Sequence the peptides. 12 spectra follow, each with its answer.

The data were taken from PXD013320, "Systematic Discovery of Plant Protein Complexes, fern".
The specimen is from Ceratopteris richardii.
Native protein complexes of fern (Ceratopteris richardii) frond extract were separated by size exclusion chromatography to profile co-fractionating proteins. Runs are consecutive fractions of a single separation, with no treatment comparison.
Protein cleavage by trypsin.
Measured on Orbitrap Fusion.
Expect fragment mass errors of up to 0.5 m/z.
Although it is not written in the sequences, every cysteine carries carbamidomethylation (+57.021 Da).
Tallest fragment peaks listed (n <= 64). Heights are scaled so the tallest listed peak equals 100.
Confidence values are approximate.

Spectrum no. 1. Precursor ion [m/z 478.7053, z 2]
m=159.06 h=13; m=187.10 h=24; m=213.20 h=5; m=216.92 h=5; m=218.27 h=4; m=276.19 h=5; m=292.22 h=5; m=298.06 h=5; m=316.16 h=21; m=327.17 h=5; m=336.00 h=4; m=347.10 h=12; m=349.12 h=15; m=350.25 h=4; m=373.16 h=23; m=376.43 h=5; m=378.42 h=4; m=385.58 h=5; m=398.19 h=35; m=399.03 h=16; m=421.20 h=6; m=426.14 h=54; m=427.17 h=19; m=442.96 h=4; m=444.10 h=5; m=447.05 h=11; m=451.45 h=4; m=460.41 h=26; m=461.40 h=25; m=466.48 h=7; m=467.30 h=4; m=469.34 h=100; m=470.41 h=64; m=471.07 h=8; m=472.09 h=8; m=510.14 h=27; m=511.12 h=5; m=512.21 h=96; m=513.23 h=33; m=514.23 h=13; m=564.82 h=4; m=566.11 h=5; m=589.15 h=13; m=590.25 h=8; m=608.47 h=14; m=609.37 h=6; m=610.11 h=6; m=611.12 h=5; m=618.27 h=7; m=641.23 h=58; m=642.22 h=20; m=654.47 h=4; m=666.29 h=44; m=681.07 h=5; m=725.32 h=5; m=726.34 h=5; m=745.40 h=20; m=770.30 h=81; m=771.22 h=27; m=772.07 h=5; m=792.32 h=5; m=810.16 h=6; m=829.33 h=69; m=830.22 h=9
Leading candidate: DAEMYAEK (0.99)
Marked peaks:
  159.06 a2
  187.10 b2
  276.19 y2
  298.06 b3-H2O
  316.16 b3
  347.10 y3
  447.05 b4
  469.34 precursor-H2O 2+
  510.14 y4
  511.12 y4 isotope
  610.11 b5
  641.23 y5
  642.22 y5 isotope
  770.30 y6
  771.22 y6 isotope
  792.32 b7-H2O
  810.16 b7

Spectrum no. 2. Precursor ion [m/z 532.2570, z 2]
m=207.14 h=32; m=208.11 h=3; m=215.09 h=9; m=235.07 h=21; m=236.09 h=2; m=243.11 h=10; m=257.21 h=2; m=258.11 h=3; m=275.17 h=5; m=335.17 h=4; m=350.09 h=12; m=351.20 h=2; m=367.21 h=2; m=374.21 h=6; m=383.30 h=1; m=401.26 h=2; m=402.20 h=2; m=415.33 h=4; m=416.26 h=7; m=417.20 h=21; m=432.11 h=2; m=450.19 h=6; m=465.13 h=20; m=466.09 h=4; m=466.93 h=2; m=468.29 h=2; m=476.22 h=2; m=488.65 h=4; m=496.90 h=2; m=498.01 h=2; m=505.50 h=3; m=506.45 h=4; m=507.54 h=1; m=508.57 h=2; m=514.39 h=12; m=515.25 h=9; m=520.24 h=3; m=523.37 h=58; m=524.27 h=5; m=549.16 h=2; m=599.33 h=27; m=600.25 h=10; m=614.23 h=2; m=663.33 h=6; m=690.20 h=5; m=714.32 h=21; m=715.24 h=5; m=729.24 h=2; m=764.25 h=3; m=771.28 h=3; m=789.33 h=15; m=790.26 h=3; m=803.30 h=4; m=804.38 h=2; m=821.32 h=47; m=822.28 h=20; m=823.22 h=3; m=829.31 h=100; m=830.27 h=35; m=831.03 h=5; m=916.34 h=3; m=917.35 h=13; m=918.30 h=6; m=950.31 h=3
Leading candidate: LEGTNVDMGK (0.99)
Marked peaks:
  215.09 a2
  243.11 b2
  275.17 y5 2+
  335.17 y3
  450.19 y4
  515.25 b5
  523.37 precursor-H2O 2+
  549.16 y5
  614.23 b6
  663.33 y6
  729.24 b7
  764.25 y7
  803.30 y8-H2O
  821.32 y8
  822.28 y8 isotope
  917.35 b9
  918.30 b9 isotope
  950.31 y9

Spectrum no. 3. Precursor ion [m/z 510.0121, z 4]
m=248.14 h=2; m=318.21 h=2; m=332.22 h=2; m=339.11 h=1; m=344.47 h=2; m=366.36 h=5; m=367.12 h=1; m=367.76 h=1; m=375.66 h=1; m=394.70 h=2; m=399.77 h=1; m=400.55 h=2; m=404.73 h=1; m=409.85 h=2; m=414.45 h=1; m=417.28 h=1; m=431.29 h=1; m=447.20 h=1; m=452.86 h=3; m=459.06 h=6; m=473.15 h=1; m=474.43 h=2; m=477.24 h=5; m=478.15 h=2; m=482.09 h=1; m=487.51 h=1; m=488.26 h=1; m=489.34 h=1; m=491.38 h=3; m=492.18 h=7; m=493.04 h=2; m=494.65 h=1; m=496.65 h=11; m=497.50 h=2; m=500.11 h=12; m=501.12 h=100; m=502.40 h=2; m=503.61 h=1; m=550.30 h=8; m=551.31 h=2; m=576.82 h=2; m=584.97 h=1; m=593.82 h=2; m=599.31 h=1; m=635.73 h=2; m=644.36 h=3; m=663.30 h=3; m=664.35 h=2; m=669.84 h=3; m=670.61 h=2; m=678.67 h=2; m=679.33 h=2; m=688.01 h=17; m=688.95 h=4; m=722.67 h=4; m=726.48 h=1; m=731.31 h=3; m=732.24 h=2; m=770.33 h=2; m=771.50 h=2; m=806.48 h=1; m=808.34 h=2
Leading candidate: VHTVLISTQHDETVTNDK (0.90)
Marked peaks:
  332.22 b6 2+
  477.24 y4
  478.15 y4 isotope
  496.65 y13 3+
  550.30 b5
  551.31 b5 isotope
  593.82 y10 2+
  644.36 y11 2+
  663.30 b6
  688.01 y12 2+
  731.31 b13 2+

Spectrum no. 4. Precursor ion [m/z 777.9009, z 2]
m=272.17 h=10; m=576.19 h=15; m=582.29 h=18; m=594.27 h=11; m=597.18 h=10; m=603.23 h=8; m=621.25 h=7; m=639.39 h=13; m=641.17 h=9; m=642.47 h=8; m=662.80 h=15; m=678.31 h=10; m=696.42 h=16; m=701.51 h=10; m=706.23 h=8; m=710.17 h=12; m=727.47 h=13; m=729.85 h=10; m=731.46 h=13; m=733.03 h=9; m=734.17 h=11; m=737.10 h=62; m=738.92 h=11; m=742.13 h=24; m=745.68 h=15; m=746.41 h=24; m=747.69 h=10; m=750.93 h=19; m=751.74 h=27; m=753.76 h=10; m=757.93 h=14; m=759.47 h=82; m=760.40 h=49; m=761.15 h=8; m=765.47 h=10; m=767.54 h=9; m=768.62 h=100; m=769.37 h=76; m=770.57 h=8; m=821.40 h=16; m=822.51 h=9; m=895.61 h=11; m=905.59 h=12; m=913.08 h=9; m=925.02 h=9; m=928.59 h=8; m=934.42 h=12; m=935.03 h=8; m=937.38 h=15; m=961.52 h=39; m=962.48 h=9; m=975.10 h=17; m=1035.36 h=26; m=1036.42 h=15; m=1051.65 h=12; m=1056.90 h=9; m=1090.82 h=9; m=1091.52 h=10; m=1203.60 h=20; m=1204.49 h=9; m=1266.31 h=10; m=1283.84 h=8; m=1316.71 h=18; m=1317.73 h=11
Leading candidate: HTLLEGGSVM[Oxidation]EIPR (0.90)
Marked peaks:
  272.17 y2
  576.19 b5-H2O
  594.27 b5
  768.62 precursor-H2O 2+
  961.52 y9
  962.48 y9 isotope
  1203.60 y11
  1204.49 y11 isotope
  1316.71 y12
  1317.73 y12 isotope

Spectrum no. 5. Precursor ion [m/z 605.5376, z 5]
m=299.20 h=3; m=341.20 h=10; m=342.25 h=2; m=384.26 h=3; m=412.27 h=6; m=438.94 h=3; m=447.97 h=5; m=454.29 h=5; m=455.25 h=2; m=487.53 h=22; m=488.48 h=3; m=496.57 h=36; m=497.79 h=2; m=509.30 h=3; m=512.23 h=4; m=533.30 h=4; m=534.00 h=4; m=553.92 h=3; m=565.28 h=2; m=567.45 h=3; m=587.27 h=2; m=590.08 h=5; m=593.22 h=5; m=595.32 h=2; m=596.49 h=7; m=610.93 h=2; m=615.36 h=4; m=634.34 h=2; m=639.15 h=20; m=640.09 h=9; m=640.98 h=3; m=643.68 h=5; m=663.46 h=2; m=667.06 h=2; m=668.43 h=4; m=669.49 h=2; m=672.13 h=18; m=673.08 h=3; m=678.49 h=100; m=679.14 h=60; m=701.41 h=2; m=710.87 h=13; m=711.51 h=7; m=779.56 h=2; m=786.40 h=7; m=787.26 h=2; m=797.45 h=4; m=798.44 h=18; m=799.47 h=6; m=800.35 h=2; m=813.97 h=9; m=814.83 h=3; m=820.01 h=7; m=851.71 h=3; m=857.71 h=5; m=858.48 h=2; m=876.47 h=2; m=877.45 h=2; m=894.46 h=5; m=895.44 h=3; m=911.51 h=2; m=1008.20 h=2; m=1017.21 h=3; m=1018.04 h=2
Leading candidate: EGRPIEKPIYNHVTGLLDPPETILPPK (0.90)
Marked peaks:
  341.20 y3
  496.57 y9 2+
  567.45 y5
  668.43 y6
  669.49 y6 isotope
  678.49 b18 3+
  710.87 b19 3+
  797.45 y7
  813.97 b22-H2O 3+
  876.47 y8-H2O
  1017.21 b18 2+

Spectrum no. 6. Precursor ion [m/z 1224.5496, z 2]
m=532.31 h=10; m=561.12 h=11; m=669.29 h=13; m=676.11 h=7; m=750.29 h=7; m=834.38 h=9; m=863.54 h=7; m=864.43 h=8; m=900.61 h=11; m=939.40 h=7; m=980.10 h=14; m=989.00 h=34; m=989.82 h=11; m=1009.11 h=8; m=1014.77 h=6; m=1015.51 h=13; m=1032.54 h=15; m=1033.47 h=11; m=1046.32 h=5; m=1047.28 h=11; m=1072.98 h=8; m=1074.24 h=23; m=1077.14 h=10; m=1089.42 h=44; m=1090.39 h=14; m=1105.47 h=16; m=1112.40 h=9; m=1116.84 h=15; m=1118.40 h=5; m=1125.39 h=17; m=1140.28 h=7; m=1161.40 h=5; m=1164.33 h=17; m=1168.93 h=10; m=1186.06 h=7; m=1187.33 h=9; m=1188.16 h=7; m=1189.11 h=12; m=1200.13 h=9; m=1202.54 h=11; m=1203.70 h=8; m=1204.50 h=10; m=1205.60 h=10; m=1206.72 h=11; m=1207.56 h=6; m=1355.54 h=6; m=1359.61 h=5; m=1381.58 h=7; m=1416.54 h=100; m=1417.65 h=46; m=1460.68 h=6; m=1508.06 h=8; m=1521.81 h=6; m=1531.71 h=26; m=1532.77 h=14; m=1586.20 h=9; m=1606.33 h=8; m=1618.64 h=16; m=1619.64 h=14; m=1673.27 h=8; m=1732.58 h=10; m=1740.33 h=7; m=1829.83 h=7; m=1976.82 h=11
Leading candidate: VVSADPFNSDPDDPELMSEEVR (0.99)
Marked peaks:
  532.31 y4
  750.29 y6
  863.54 y7
  980.10 y17-H2O 2+
  989.00 y17 2+
  1015.51 b10-NH3
  1032.54 b10
  1033.47 b10 isotope
  1046.32 y18 2+
  1072.98 y19-H2O 2+
  1089.42 y9
  1090.39 y9 isotope
  1112.40 b11-NH3
  1125.39 y20 2+
  1204.50 y10
  1359.61 b13
  1416.54 y12
  1417.65 y12 isotope
  1531.71 y13
  1532.77 y13 isotope
  1618.64 y14
  1619.64 y14 isotope
  1732.58 y15
  1829.83 b17
  1976.82 y17

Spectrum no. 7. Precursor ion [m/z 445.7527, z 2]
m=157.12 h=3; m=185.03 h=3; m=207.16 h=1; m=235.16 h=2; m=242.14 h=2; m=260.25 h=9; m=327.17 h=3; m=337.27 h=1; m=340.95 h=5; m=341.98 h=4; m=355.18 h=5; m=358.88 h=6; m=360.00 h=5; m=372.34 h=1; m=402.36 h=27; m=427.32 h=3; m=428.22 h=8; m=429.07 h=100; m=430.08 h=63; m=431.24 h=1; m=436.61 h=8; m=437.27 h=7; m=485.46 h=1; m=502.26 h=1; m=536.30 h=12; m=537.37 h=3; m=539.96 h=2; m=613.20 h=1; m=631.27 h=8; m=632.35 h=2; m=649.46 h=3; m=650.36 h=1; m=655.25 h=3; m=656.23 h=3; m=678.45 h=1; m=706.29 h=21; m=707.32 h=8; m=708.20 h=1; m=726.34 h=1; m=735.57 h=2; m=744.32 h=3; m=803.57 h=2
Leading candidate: SPGLFELK (0.99)
Marked peaks:
  157.12 a2
  185.03 b2
  260.25 y2
  327.17 a4
  355.18 b4
  402.36 y7 2+
  502.26 b5
  536.30 y4
  537.37 y4 isotope
  631.27 b6
  649.46 y5
  650.36 y5 isotope
  706.29 y6
  707.32 y6 isotope
  726.34 b7-H2O
  744.32 b7

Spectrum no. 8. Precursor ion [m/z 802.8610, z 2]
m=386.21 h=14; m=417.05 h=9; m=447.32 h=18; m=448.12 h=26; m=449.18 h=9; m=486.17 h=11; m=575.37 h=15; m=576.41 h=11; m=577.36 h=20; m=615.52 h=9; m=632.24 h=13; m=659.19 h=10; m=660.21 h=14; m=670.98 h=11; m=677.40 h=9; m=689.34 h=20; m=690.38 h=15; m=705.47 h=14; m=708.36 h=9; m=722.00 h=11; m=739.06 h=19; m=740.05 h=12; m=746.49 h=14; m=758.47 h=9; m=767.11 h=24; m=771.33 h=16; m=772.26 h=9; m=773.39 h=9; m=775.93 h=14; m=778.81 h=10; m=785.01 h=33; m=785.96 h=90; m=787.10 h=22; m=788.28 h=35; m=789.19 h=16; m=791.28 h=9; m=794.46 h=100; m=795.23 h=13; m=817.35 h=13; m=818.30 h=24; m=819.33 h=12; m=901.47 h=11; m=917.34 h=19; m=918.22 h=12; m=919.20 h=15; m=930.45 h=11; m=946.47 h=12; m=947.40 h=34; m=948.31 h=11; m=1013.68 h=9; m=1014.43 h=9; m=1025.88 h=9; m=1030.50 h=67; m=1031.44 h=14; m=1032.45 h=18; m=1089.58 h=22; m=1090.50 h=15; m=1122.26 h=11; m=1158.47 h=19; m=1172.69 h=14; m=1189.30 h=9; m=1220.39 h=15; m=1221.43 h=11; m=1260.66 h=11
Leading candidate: [Acetyl]-SSEANQEELQNGTR (0.90)
Marked peaks:
  417.05 b4
  447.32 y4
  575.37 y5
  659.19 b6
  771.33 b7-NH3
  772.26 b7-NH3 isotope
  788.28 b7
  789.19 b7 isotope
  817.35 y7
  917.34 b8
  918.22 b8 isotope
  946.47 y8
  1030.50 b9
  1031.44 b9 isotope
  1158.47 b10

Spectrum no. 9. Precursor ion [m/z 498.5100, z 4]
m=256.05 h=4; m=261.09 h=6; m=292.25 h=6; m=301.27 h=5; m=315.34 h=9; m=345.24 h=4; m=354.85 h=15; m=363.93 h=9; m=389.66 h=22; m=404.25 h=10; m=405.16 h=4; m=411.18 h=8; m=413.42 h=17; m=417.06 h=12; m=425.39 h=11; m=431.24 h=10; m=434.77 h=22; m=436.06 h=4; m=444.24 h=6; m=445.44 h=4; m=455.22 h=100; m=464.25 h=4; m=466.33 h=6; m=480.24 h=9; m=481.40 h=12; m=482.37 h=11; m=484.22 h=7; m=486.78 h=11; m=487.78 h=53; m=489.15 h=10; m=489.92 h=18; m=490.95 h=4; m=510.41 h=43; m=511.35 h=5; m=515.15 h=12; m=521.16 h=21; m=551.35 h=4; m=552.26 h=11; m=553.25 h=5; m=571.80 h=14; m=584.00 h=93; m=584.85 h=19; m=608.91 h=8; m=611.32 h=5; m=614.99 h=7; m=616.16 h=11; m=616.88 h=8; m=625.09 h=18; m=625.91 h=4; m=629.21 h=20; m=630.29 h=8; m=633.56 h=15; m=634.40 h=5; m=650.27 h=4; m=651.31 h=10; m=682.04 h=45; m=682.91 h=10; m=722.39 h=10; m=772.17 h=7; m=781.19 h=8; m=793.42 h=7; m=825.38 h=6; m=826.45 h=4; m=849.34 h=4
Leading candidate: MEGIPTPVFGLAEVHHTR (0.99)
Marked peaks:
  261.09 b2
  389.66 y6 2+ or y10 3+
  413.42 y3 or b8 2+
  425.39 y7 2+
  431.24 b4
  455.22 y12 3+
  486.78 b9 2+
  510.41 y9 2+
  515.15 b10 2+ or y14-H2O 3+
  521.16 y14 3+
  584.00 y10 2+
  611.32 b6-H2O
  629.21 b6
  630.29 b6 isotope
  633.56 y11 2+
  682.04 y12 2+
  781.19 y14 2+ or b15-H2O 2+
  825.38 b8
  826.45 b8 isotope

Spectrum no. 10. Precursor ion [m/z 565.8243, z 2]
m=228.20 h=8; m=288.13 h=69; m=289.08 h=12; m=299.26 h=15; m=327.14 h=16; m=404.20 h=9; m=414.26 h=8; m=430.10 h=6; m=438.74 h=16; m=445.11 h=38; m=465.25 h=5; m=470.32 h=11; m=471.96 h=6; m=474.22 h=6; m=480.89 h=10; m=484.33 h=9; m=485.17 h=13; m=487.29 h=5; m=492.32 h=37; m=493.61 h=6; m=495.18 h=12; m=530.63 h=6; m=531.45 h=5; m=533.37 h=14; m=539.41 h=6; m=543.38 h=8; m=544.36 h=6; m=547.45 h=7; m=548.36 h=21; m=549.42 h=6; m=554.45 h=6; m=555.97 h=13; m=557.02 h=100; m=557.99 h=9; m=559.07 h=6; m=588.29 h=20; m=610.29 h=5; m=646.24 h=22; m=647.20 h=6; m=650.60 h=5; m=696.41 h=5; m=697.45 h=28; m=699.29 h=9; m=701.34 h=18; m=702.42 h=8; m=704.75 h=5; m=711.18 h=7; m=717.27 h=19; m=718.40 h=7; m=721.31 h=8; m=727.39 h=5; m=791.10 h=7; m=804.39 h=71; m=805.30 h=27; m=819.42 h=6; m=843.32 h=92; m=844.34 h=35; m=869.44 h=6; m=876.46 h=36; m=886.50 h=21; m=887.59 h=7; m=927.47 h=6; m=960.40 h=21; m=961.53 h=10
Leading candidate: GLGVSAIETVGK (0.99)
Marked peaks:
  327.14 b4
  404.20 y4
  414.26 b5
  480.89 y10 2+
  485.17 b6
  557.02 precursor-H2O 2+
  646.24 y6
  647.20 y6 isotope
  699.29 y7-H2O or a8
  717.27 y7
  718.40 y7 isotope
  727.39 b8
  804.39 y8
  805.30 y8 isotope
  927.47 b10
  960.40 y10
  961.53 y10 isotope

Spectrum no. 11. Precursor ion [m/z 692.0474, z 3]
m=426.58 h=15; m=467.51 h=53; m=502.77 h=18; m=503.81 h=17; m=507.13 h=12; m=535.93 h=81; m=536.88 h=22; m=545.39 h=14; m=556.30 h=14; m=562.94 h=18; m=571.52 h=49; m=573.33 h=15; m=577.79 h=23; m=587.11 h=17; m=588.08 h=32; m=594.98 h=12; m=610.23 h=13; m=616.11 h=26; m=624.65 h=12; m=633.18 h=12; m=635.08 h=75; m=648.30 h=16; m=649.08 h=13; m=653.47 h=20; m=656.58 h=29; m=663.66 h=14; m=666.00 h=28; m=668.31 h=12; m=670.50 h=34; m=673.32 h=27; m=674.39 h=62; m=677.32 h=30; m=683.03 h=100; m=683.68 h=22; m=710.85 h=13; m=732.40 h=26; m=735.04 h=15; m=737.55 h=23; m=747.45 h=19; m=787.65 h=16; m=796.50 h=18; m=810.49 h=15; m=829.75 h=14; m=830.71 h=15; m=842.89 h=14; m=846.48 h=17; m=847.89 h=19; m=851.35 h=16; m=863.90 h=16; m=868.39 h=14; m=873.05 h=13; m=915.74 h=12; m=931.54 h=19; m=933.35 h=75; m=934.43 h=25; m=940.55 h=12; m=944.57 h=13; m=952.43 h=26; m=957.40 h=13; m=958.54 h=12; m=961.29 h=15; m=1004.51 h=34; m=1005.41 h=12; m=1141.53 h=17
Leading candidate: MTILNAISLLAPVM[Oxidation]GADVTK (0.90)
Marked peaks:
  467.51 y9 2+
  502.77 y10 2+
  535.93 b10 2+
  556.30 b5-NH3
  571.52 b11 2+
  573.33 b5
  616.11 y12 2+
  933.35 y9
  934.43 y9 isotope
  940.55 b9-NH3
  957.40 b9
  1004.51 y10
  1005.41 y10 isotope
  1141.53 b11

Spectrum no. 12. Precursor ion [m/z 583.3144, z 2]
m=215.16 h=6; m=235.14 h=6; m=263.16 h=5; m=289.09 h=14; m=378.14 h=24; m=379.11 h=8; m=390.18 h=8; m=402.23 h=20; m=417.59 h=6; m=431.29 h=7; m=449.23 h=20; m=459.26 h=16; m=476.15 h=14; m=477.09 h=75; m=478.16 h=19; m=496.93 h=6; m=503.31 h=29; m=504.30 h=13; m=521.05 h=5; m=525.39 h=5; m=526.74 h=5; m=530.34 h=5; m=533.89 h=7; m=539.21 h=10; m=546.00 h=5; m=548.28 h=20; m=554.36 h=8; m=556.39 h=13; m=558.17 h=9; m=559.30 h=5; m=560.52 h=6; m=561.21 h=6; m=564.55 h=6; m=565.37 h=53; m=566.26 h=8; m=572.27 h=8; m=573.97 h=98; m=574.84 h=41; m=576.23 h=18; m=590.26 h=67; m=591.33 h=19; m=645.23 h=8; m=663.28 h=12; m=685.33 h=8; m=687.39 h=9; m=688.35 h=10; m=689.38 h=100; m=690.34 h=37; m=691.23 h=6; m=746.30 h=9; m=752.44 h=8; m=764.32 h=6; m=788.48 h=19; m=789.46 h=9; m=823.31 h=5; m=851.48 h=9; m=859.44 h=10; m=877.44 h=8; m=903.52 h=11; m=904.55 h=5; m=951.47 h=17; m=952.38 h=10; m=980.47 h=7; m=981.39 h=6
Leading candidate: VDYVVSTINR (0.99)
Marked peaks:
  215.16 b2
  289.09 y2
  378.14 b3
  379.11 b3 isotope
  402.23 y3
  449.23 a4
  459.26 b4-H2O
  476.15 y8 2+
  477.09 b4
  478.16 b4 isotope
  503.31 y4
  533.89 y9 2+
  548.28 a5
  558.17 b5-H2O
  572.27 y5-H2O
  573.97 precursor-H2O 2+
  576.23 b5
  590.26 y5
  591.33 y5 isotope
  645.23 b6-H2O
  663.28 b6
  689.38 y6
  690.34 y6 isotope
  746.30 b7-H2O
  764.32 b7
  788.48 y7
  789.46 y7 isotope
  859.44 b8-H2O
  877.44 b8
  951.47 y8
  952.38 y8 isotope